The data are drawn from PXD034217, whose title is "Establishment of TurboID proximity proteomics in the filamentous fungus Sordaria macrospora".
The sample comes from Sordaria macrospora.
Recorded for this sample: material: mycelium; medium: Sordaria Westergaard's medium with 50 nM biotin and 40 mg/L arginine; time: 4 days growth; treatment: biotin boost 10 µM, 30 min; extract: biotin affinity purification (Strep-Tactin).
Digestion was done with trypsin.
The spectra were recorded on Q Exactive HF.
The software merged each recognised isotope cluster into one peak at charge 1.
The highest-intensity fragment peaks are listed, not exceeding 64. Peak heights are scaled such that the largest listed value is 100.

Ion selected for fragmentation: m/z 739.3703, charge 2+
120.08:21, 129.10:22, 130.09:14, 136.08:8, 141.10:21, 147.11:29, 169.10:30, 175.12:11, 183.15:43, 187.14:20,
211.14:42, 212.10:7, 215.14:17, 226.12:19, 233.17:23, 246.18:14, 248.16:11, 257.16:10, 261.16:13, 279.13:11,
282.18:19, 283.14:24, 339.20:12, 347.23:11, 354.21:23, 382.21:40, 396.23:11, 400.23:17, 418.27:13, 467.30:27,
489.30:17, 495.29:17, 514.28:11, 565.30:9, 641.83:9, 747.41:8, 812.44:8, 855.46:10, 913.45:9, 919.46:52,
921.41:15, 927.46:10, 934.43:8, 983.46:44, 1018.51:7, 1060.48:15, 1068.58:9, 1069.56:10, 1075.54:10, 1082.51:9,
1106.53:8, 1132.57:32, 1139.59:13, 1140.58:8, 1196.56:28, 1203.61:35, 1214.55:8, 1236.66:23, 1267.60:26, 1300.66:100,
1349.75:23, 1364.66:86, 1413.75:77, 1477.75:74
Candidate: LPAGGVGDM[+15.9949]VM[+15.9949]ATVK
Probability correct: 0.99
Modified residues: oxidation on M9 and oxidation on M11
Theoretical neutral mass: 1476.7316 Da
Precursor mass error: -3.8 ppm
Intensity explained: 63%
Bond coverage: 11 of 14
Neutral mass: 1476.726 Da
Stretches of unproven order: G7-V10
Peaks accounted for: 129.10 (y1-18), 130.09 (y1-17), 147.11 (y1), 183.15 (a2), 211.14 (b2), 226.12 (internal-PAG), 246.18 (y2), 282.18 (b3), 283.14 (internal-PAGG), 339.20 (b4), 347.23 (y3), 382.21 (internal-PAGGV), 396.23 (b5), 418.27 (y4), 467.30 (a6), 495.29 (b6), 565.30 (y5), 747.41 (y7-64), 913.45 (b10), 919.46 (y9-64), 983.46 (y9), 1060.48 (b11), 1075.54 (y11-64), 1132.57 (y12-64), 1196.56 (y12), 1203.61 (y13-64), 1214.55 (b13-18), 1267.60 (y13), 1300.66 (y14-64), 1364.66 (y14), 1477.75 (parent)